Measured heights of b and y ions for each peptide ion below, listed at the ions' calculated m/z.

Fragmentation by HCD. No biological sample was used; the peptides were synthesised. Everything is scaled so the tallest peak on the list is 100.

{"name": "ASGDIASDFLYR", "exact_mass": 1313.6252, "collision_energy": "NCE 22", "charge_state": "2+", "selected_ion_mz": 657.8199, "mz": [159.08, 175.12, 216.10, 331.12, 338.18, 444.21, 451.27, 492.76, 515.25, 578.79, 598.33, 602.28, 622.30, 713.36, 717.30, 800.39, 864.37, 871.43, 977.46, 984.51, 1099.54, 1140.52, 1156.56], "y": [13, 10, 2, 41, 13, 49, 7, 3, 23, 7, 10, 4, 8, 14, 3, 59, 3, 100, 3, 18, 4, 2, 11], "label": ["b(2)", "y(1)", "b(3)", "b(4)", "y(2)", "b(5)", "y(3)", "y(8)++", "b(6)", "y(10)++", "y(4)", "b(7)", "y(11)++", "y(5)", "b(8)", "y(6)", "b(9)", "y(7)", "b(10)", "y(8)", "y(9)", "b(11)", "y(10)"]}

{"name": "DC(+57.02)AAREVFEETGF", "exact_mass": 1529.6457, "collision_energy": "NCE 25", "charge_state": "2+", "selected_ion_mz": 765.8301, "mz": [166.09, 223.11, 276.06, 324.16, 347.10, 401.68, 418.14, 453.20, 475.21, 539.73, 574.24, 582.24, 604.26, 654.78, 683.29, 703.28, 729.31, 802.35, 828.38, 949.42, 1078.46, 1113.52, 1184.56, 1207.50, 1255.60, 1308.55, 1365.57], "y": [48, 69, 19, 77, 9, 4, 4, 23, 10, 41, 11, 17, 56, 37, 14, 11, 20, 100, 2, 80, 77, 4, 4, 77, 5, 22, 8], "label": ["y(1)", "y(2)", "b(2)", "y(3)", "b(3)", "b(7)++", "b(4)", "y(4)", "b(8)++", "b(9)++", "b(5)", "y(5)", "b(10)++", "b(11)++", "b(12)++", "b(6)", "y(6)", "b(7)", "y(7)", "b(8)", "b(9)", "y(9)", "y(10)", "b(10)", "y(11)", "b(11)", "b(12)"]}

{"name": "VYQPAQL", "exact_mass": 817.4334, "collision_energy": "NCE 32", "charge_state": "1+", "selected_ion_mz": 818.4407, "mz": [260.16, 263.14, 331.20, 391.20, 428.25, 556.31, 559.29], "y": [35, 17, 12, 18, 100, 5, 5], "label": ["y(2)", "b(2)", "y(3)", "b(3)", "y(4)", "y(5)", "b(5)"]}

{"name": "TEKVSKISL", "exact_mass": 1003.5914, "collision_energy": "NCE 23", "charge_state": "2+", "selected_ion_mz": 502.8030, "mz": [132.10, 219.13, 231.10, 332.22, 359.19, 387.76, 393.74, 437.26, 452.28, 458.26, 460.31, 545.29, 547.34, 646.41, 673.39, 774.51, 786.47, 873.50], "y": [5, 50, 39, 7, 14, 100, 12, 37, 14, 28, 6, 8, 37, 52, 13, 56, 43, 4], "label": ["y(1)", "y(2)", "b(2)", "y(3)", "b(3)", "y(7)++", "b(7)++", "b(8)++", "y(8)++", "b(4)", "y(4)", "b(5)", "y(5)", "y(6)", "b(6)", "y(7)", "b(7)", "b(8)"]}

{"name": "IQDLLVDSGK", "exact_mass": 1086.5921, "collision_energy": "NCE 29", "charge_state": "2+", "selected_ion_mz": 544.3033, "mz": [204.13, 242.15, 291.17, 357.18, 406.19, 470.26, 487.76, 505.26, 583.34, 618.35, 731.43, 846.46, 974.52], "y": [2, 32, 13, 17, 17, 6, 8, 19, 2, 21, 18, 100, 19], "label": ["y(2)", "b(2)", "y(3)", "b(3)", "y(4)", "b(4)", "y(9)++", "y(5)", "b(5)", "y(6)", "y(7)", "y(8)", "y(9)"]}

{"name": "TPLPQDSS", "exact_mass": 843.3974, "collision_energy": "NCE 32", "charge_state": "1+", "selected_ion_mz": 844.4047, "mz": [199.11, 312.19, 409.24, 436.17, 533.22, 537.30, 646.30, 652.33, 743.36], "y": [7, 7, 4, 7, 100, 3, 10, 4, 3], "label": ["b(2)", "b(3)", "b(4)", "y(4)", "y(5)", "b(5)", "y(6)", "b(6)", "y(7)"]}

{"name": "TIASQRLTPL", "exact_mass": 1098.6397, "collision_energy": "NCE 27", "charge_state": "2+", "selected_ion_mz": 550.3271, "mz": [215.14, 229.15, 286.18, 330.20, 436.25, 484.78, 599.39, 657.37, 727.45, 770.45, 814.48, 871.50, 885.52], "y": [30, 75, 5, 4, 2, 1, 2, 12, 4, 7, 19, 70, 100], "label": ["b(2)", "y(2)", "b(3)", "y(3)", "b(8)++", "b(9)++", "y(5)", "b(6)", "y(6)", "b(7)", "y(7)", "b(8)", "y(8)"]}

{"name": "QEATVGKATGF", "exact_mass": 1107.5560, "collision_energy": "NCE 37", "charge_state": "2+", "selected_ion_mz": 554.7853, "mz": [166.09, 223.11, 258.11, 324.16, 329.15, 340.19, 472.25, 523.29, 580.31, 679.38, 780.43, 851.46, 943.48], "y": [59, 41, 27, 14, 15, 13, 6, 23, 100, 31, 14, 13, 3], "label": ["y(1)", "y(2)", "b(2)", "y(3)", "b(3)", "y(7)++", "b(10)++", "y(5)", "y(6)", "y(7)", "y(8)", "y(9)", "b(10)"]}